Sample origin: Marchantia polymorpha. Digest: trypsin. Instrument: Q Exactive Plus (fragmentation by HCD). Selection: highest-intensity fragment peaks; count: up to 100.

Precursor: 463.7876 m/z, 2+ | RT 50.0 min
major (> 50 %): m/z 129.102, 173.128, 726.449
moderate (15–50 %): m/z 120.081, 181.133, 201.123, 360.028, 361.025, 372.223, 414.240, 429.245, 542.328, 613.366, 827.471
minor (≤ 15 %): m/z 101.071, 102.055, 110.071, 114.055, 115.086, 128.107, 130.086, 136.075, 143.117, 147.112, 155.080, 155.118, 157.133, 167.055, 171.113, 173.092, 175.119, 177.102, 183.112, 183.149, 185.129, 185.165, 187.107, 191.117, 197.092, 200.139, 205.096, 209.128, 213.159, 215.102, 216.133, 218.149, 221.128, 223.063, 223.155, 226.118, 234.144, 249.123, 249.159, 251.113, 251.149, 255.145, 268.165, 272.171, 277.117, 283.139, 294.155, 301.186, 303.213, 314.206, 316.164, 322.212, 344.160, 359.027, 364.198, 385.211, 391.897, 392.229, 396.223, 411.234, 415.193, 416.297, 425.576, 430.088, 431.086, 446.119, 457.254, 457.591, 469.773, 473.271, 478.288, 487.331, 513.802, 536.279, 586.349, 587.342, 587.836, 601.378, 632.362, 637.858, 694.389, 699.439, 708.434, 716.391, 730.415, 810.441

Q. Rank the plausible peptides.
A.
* TVLAIGPGAK, probability 99%

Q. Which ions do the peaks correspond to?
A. [(173.13, "a2"), (726.45, "y8"), (129.10, "y1-H2O"), (201.12, "b2"), (613.37, "y7"), (429.25, "y5"), (542.33, "y6"), (372.22, "y4"), (200.14, "y2-H2O"), (147.11, "y1"), (314.21, "b3"), (130.09, "y1-NH3"), (283.14, "internal GPGA"), (226.12, "internal PGA"), (218.15, "y2"), (183.11, "b2-H2O"), (268.17, "internal IGP")]

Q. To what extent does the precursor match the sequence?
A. The calculated m/z equals 463.7871; accordingly, the error equals +1.1 ppm.

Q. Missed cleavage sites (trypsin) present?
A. No site was missed.

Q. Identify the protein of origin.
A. peptidyl-tRNA hydrolase (AXG93_1478s1010, A0A176VKS0), residues 274 to 283.